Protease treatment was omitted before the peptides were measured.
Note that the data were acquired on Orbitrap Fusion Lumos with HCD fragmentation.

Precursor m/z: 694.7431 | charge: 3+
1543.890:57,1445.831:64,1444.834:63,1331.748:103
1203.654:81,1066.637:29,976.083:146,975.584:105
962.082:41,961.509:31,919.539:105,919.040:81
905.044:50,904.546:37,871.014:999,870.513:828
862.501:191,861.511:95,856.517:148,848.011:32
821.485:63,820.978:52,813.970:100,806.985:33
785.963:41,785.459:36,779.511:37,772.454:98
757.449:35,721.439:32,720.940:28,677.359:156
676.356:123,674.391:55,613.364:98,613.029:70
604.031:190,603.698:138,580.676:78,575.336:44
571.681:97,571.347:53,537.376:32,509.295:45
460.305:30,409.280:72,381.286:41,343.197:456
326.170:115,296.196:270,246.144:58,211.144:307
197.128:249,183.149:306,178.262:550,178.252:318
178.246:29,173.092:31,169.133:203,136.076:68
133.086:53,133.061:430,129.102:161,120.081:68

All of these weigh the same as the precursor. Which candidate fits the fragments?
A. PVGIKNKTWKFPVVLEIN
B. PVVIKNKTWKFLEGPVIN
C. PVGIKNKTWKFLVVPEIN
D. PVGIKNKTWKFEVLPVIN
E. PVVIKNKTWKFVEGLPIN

E = PVVIKNKTWKFVEGLPIN.

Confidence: firm, 99%
Fragment annotation:
120.08	imm. F
133.06	y1
169.13	a2
197.13	b2
246.14	y2
296.20	b3
326.17	y3-NH3
343.20	y3
381.29	a4
409.28	b4
537.38	b5
720.94	b12++
721.44	b12++ isotope
779.51	b7
785.46	b13++
785.96	b13++ isotope
813.97	b14++
861.51	b15-H2O++
870.51	b15++
871.01	b15++ isotope
919.04	b16++
919.54	b16++ isotope
975.58	b17++
976.08	b17++ isotope
1066.64	b9